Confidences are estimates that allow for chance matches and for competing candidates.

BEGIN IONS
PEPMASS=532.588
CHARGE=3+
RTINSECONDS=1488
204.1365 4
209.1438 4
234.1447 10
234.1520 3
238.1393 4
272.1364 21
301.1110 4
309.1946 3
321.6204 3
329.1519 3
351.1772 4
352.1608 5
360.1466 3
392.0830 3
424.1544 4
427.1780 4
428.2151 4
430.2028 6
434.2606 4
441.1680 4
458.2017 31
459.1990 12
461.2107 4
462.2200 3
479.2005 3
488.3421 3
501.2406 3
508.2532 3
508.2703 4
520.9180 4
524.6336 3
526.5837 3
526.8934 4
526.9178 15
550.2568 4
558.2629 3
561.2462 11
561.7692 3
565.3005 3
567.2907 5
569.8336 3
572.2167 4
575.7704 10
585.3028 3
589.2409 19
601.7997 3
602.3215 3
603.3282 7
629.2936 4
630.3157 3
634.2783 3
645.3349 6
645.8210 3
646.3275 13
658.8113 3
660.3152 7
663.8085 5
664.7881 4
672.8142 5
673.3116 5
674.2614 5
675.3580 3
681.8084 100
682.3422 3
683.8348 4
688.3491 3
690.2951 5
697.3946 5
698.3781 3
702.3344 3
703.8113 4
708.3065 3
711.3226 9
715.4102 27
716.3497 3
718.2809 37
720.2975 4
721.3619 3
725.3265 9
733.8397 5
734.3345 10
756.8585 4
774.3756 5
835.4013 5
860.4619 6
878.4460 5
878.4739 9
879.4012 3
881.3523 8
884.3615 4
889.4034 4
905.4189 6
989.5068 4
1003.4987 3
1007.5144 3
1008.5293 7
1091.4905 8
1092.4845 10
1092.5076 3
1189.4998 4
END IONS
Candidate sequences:
  RN(deam)GEMEYLRPDSK, probability 0.99
PTMs: deamidation on N2 | Chemical formula: C66H106N20O24S | Bond coverage: 10 of 12 | Precursor neutral mass: 1594.742 Da
Fragment ions:
* 234.1447 = y2
* 602.3215 = y5
* 715.4102 = y6
* 878.4739 = y7
* 1007.5144 = y8
* 272.1364 = b2
* 329.1519 = b3
* 458.2017 = b4
* 589.2409 = b5
* 718.2809 = b6
* 881.3523 = b7
* 575.7704 = b9++
* 681.8084 = b11++
* 725.3265 = b12++
* 428.2151 = y4-H2O
* 585.3028 = y5-NH3
* 697.3946 = y6-H2O
* 698.3781 = y6-NH3
* 860.4619 = y7-H2O
* 989.5068 = y8-H2O
* 711.3226 = y12-H2O++
* 572.2167 = b5-NH3
* 430.2028 = a4
* 561.2462 = a5
* 526.5837 = precursor-H2O+++
* 526.9178 = precursor-NH3+++
* 424.1544 = internal MEY

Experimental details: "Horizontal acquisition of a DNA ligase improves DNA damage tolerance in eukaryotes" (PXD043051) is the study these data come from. Species: Adineta vaga. Sample conditions: material: whole animal soluble protein extract. The protease used was trypsin. Spectra were acquired on timsTOF Pro.